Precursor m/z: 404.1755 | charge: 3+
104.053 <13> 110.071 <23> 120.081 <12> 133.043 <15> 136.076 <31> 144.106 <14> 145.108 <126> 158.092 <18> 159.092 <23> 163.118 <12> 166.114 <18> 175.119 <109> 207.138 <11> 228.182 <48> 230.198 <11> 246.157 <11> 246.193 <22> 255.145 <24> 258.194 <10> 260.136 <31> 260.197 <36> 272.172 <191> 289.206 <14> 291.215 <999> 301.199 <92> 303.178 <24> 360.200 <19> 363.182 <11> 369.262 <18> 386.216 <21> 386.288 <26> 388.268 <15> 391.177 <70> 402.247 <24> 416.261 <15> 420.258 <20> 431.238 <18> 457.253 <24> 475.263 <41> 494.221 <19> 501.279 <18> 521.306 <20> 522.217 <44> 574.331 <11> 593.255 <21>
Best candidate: [iTRAQ4plex]-N[Deamidated]MMAAC[Carbamidomethyl]DPR 99%
Modified residues: an iTRAQ 4-plex tag on the N-terminus, deamidation on N1 and carbamidomethylation on C6
Mass error: -1.3 ppm
Matched intensity: 29%
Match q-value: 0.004
Precursor neutral mass: 1209.505 Da
Peak assignments: 272.172 (y2+) | 145.108 (whole tag) | 175.119 (y1+) | 391.177 (b2+) | 522.217 (b3+) | 260.136 (b1+) | 255.145 (y2-NH3+) | 593.255 (b4+) | 494.221 (a3+) | 158.092 (y1-NH3+) | 133.043 (C(cam) immonium) | 104.053 (M immonium) | 363.182 (a2+)

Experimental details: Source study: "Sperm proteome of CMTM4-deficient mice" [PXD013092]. Material from Mus musculus was analysed. Recorded for this sample: material: sperm; itraq mix: Cmtm4 knockout and wild type. Proteins were proteolysed with trypsin. Source instrument: Q Exactive.